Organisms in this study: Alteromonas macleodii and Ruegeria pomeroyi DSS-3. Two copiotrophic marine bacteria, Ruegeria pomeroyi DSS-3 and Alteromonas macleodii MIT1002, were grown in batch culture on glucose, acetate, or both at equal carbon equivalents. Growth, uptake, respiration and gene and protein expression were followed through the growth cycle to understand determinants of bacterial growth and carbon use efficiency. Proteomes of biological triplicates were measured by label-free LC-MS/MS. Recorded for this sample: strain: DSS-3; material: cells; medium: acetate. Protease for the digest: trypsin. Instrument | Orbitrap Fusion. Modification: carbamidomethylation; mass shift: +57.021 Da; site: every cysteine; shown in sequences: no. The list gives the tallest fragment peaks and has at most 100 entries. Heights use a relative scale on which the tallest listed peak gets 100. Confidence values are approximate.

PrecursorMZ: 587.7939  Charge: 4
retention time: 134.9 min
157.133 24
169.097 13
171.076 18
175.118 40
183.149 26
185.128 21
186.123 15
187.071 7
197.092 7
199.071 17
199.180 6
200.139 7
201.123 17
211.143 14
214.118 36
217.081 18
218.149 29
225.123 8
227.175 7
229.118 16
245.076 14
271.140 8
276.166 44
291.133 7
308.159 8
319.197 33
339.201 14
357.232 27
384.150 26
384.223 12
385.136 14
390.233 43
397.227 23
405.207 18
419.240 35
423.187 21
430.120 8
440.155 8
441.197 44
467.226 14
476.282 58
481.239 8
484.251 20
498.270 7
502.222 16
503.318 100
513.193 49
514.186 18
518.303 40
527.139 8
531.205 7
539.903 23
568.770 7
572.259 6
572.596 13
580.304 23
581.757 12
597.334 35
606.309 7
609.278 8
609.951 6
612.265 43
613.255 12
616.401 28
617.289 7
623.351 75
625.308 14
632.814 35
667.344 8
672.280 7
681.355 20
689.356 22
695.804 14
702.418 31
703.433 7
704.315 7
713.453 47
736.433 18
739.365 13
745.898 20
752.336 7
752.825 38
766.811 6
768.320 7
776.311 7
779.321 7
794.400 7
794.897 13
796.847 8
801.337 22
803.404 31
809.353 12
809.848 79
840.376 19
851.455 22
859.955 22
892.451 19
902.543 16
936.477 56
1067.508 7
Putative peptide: QSADEVLDLLGVENNPILATAK and a calcium ion in place of two protons (+37.947 Da), position not fixed by the fragments
Reliability: very likely
Protein match: Citrate synthase (gltA, Q5LRH1)
Position in protein: 323-344
Measured neutral mass: 2347.146 Da
Peak assignments:
503.318 y5
513.193 b5-H2O
713.453 y7
612.265 b6-H2O
390.233 y4
632.814 y12^2
319.197 y3
803.404 y15^2
218.149 y2
616.401 y6
357.232 y7^2
384.150 b4-H2O
689.356 y13^2
859.955 y16^2
745.898 y14^2
840.376 b8-H2O
201.123 y2-NH3
199.071 b2-NH3
385.136 b4-NH3
794.897 y15-NH3^2
794.400 y15-H2O^2
531.205 b5
200.139 y2-H2O